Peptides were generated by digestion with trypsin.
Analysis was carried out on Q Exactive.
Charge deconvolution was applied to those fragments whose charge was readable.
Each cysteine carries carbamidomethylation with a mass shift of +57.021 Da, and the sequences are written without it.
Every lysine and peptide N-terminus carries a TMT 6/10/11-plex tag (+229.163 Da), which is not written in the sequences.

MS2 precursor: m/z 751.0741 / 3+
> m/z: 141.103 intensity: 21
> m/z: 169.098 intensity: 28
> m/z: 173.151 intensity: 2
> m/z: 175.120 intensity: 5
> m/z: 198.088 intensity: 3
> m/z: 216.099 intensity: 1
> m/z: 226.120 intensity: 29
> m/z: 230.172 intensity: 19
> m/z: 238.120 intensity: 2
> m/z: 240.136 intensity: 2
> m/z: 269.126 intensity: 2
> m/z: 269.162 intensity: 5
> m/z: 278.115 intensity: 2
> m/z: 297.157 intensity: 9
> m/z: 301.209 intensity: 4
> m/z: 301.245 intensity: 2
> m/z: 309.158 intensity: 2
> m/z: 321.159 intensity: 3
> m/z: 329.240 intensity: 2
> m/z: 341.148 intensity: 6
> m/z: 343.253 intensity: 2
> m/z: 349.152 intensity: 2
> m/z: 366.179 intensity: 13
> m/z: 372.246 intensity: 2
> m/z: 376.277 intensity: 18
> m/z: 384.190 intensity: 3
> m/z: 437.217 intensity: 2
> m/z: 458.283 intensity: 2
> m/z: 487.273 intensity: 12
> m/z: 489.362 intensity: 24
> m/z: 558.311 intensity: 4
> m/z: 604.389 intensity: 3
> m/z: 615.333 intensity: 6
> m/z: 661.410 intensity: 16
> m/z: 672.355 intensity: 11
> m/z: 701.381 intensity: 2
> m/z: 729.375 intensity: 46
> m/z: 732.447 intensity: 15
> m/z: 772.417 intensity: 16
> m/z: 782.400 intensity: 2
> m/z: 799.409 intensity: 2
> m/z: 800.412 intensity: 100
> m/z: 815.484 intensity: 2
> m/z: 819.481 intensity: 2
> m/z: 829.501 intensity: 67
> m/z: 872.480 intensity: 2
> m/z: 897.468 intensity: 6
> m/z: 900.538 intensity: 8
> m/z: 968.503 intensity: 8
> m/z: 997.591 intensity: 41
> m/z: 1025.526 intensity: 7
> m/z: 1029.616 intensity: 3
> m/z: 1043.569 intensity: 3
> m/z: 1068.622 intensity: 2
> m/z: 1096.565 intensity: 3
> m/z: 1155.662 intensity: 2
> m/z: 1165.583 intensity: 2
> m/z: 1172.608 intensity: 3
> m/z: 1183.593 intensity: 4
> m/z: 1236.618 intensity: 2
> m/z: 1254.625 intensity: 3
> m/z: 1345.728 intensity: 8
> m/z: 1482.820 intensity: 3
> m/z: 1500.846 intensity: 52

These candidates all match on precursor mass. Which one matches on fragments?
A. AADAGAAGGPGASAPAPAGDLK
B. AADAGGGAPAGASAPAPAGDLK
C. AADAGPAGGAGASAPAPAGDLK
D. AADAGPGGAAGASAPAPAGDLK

Answer: B
Matched b and y ions by option: 20 for A, 24 for B, 21 for C and 22 for D.

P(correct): 99%
Labelled peaks:
ion	m/z
int AP-CO	141.103
int AP	169.098
int GAS-H2O	198.088
int GAS	216.099
int GAP	226.120
whole tag	230.172
int APA	240.136
int GAPA	297.157
b1	301.209
int PAGD	341.148
b2	372.246
y1	376.277
int PAGAS	384.190
b3	487.273
y2	489.362
b4	558.311
y3	604.389
b5	615.333
y4	661.410
b6	672.355
a7	701.381
b7	729.375
y5	732.447
a8	772.417
b8-H2O	782.400
b8	800.412
y6	829.501
b9	897.468
y7	900.538
b10	968.503
y8	997.591
b11	1025.526
y9	1068.622
b12	1096.565
y10	1155.662
b13-H2O	1165.583
b13	1183.593
b14-H2O	1236.618
b14	1254.625